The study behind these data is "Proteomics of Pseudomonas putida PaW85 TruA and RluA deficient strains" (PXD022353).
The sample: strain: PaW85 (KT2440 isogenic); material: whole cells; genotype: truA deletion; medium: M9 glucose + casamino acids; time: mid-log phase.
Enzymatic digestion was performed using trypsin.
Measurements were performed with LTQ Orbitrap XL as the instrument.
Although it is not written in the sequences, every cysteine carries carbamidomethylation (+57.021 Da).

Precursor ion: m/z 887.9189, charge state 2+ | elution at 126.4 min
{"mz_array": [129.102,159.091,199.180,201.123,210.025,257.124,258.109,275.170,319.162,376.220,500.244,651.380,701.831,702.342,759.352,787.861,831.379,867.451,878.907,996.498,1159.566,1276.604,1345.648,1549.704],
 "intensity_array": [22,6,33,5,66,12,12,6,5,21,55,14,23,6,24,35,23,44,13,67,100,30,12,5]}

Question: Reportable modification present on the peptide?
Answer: Yes, the peptide has deamidation on N4.

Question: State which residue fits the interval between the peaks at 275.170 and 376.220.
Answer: Delta = 101.050; match: threonine (T) (residue mass 101.048).

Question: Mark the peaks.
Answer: 129.102 y1-H2O; 159.091 imm(W); 201.123 b2; 275.170 y3; 376.220 y4; 651.380 y6; 701.831 y12(2+); 759.352 y13(2+); 787.861 y14(2+); 831.379 y15(2+); 867.451 y8; 878.907 p-H2O(2+); 996.498 y9; 1159.566 y10; 1345.648 y11

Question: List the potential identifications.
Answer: LSGN[Deamidated]GWYETDFKTGAK
Certainty: firm, 98%

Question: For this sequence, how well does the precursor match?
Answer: Theory gives m/z 887.9178; the error is then +1.3 ppm.

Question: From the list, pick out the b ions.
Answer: b2.

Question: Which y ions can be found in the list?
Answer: y3, y4, y6, y8, y9, y10, y11, y12, y13, y14 and y15.